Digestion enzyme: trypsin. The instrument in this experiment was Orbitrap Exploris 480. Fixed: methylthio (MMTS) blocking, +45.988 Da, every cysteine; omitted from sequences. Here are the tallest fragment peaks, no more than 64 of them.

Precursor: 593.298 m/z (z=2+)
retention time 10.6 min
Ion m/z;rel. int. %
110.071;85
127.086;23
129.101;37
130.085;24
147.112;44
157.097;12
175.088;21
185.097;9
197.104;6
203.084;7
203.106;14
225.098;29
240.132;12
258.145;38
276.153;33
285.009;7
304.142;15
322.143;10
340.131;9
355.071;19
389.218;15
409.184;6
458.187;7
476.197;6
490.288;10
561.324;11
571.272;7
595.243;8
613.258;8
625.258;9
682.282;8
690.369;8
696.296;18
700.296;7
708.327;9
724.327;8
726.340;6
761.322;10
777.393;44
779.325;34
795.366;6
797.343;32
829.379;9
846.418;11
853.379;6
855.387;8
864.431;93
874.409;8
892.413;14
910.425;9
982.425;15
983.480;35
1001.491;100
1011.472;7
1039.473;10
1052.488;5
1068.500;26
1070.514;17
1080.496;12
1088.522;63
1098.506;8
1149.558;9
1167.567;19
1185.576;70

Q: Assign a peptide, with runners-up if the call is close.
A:
  PSHSSEATIEK (90%)

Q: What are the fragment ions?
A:
m/z 110.07: imm(H)
m/z 129.10: y1-H2O
m/z 130.09: y1-NH3
m/z 147.11: y1
m/z 157.10: a2
m/z 197.10: int. SH-CO
m/z 225.10: int. SH
m/z 258.15: y2-H2O
m/z 276.15: y2
m/z 304.14: b3-H2O
m/z 409.18: b4
m/z 490.29: y4
m/z 561.32: y5
m/z 625.26: b6
m/z 690.37: y6
m/z 696.30: b7
m/z 777.39: y7
m/z 779.33: b8-H2O
m/z 797.34: b8
m/z 846.42: y8-H2O
m/z 864.43: y8
m/z 892.41: b9-H2O
m/z 910.43: b9
m/z 983.48: y9-H2O
m/z 1001.49: y9
m/z 1011.47: a10
m/z 1039.47: b10
m/z 1070.51: y10-H2O
m/z 1088.52: y10
m/z 1185.58: p

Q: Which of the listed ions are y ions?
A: y1, y2, y4, y5, y6, y7, y8, y9 and y10.

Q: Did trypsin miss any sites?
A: Zero.

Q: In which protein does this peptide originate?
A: Vitellogenin (E1AW13), residues 1019 to 1029 (shared; other genes: 1).

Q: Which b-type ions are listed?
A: b4, b6, b7, b8, b9 and b10.